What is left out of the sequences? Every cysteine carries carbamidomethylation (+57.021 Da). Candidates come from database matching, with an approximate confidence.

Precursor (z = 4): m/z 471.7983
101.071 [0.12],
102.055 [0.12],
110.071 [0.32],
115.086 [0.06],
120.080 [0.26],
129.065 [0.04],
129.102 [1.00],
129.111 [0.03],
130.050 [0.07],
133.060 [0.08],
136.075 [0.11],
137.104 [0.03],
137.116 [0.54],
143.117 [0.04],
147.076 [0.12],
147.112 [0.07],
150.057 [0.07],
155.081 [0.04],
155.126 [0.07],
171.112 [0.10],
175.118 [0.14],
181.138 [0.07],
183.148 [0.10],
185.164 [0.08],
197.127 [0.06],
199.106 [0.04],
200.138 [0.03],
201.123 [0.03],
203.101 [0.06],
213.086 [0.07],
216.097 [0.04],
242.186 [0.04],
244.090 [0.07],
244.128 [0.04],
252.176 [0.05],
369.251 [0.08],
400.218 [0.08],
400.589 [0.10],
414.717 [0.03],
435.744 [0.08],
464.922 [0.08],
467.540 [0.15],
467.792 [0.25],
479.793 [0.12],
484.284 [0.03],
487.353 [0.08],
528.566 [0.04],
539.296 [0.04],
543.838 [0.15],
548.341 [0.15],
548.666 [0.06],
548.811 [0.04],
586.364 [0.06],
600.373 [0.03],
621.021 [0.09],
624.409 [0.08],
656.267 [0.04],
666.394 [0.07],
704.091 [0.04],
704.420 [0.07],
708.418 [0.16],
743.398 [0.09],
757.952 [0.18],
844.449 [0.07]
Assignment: KLKVSELKEELKKRR
Conf.: 99%
Modifications: none | Monoisotopic mass: 1883.1680 Da | Precursor error: -2.1 ppm | Explained intensity: 25% | Cleavages seen: 7 of 14 | Organism: Homo sapiens | Observed mass: 1883.164 Da | Residues whose order the peaks leave open: K1-L2, S5-E6, E9-R14
Fragment assignments: 175.118 (y1); 479.793 (y7²⁺); 543.838 (y8²⁺); 600.373 (y9²⁺); 400.589 (y9³⁺); 708.418 (y11²⁺); 757.952 (y12²⁺); 548.341 (y13³⁺); 242.186 (b2); 704.420 (b12-H2O²⁺); 467.540 (parent-NH3⁴⁺); 102.055 (immonium E); 467.792 (parent-NH3⁴⁺ iso1)

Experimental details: Sample from Homo sapiens. Experimental condition: material: cell lysate; method: SILAC, Q Exactive; silac pair: MCF-10A vs MCF-7. Cleaved with trypsin. Acquired with HCD fragmentation.